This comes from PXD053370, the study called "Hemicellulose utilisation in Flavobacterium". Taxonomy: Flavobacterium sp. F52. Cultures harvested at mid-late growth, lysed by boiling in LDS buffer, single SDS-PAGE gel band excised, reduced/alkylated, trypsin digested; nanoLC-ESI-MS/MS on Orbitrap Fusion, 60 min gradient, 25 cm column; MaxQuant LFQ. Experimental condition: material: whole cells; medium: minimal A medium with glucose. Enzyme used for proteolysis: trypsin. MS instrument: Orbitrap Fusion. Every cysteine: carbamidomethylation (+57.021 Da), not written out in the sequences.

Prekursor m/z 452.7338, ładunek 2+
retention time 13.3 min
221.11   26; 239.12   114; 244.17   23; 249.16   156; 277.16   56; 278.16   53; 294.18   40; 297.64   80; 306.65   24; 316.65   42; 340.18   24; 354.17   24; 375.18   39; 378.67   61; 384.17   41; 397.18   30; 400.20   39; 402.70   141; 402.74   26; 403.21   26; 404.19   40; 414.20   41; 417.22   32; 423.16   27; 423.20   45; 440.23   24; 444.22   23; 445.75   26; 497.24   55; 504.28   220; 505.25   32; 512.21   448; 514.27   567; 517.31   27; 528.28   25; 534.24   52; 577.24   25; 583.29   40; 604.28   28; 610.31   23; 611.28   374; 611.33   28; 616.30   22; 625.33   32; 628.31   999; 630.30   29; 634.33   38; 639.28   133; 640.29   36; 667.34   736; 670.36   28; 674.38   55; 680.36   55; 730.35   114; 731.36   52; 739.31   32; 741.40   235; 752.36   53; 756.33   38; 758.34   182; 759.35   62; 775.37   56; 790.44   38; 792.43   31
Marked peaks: 417.22 -> y3 +NQR, 514.27 -> y4 +P, 628.31 -> y5 +N, 741.40 -> y6 +L, 277.16 -> b2 +YL, 730.35 -> b6, 400.20 -> y3-NH3, 497.24 -> y4-NH3, 611.28 -> y5-NH3, 249.16 -> a2, 444.22 -> precursor-NH3^2+
Suggested sequence: YLNPNQR, almost certain
PTMs: none; Formula: C39H61N13O12; Backbone bonds with an ion: 5 of 6; Neutral mass: 903.453 Da; Order not fixed by the main ion series: N5-Q6